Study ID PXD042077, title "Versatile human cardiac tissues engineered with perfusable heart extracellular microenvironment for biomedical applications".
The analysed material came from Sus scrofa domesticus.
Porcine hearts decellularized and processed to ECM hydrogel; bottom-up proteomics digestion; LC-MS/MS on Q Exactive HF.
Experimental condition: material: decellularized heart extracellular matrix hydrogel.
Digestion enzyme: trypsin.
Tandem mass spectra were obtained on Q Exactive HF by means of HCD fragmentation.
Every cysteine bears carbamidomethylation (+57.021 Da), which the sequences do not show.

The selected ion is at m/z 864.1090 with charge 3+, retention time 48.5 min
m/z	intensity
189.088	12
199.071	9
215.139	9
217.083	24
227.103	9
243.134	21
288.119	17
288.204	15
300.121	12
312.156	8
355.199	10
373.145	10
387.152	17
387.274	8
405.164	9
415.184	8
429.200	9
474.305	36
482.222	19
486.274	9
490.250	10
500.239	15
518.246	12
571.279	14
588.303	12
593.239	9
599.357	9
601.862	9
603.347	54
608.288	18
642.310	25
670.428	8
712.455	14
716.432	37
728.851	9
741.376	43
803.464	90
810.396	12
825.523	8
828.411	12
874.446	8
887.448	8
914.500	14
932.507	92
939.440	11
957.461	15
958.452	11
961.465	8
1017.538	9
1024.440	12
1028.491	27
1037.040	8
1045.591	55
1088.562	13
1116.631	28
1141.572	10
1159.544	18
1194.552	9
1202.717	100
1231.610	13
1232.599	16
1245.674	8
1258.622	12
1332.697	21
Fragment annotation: y8 at 932.507, y7 at 803.464, y9 at 1045.591, y5 at 603.347, y6 at 716.432, y4 at 474.305, y10 at 1116.631, internal PEKTDA at 642.310, internal ES at 217.083, internal LE at 243.134, y12 at 1332.697, b11 at 1159.544, b4-H2O at 387.152, internal TDA at 288.119, b5-H2O at 500.239, y2 at 288.204, b11-H2O 2+ at 571.279, y8-H2O at 914.500, b5 at 518.246, b2 at 189.088, b12 at 1258.622, b3-H2O at 300.121, internal PEK at 355.199, a5 at 490.250, internal PE at 227.103, internal ES-H2O at 199.071, b14-H2O 2+ at 728.851, b4 at 405.164, internal LE-CO at 215.139, y3 at 387.274, y19 2+ at 1037.040, y11 at 1245.674
Possible identities:
1. STESLPEKTDAVSEALESLESVLR	high, 99%
Theoretical neutral mass: 2589.3021 Da | Mass error: +1.2 ppm | Explained intensity: 60% | Cleavages seen: 15 of 23 | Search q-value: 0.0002 | Measured neutral mass: 2589.305 Da